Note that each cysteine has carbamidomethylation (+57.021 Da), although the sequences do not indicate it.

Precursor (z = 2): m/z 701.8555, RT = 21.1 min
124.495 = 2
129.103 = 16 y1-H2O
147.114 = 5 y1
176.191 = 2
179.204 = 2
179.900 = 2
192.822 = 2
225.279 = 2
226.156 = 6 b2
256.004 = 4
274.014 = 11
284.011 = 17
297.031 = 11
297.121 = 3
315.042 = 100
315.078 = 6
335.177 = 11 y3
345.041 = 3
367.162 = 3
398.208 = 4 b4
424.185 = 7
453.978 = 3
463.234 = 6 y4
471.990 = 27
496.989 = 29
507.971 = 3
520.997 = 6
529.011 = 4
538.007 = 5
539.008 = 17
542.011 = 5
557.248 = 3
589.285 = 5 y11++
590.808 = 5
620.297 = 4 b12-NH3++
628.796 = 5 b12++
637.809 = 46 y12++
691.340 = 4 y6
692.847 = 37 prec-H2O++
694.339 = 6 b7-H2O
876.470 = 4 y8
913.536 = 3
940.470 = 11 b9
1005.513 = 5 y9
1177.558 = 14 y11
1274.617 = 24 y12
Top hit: KPGDEGKVEQGMK
Certainty: high, 99%
Mods: none; Species: Homo sapiens; Observed mass: 1401.696 Da

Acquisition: The biological material was derived from Homo sapiens. The data were collected using HCD fragmentation.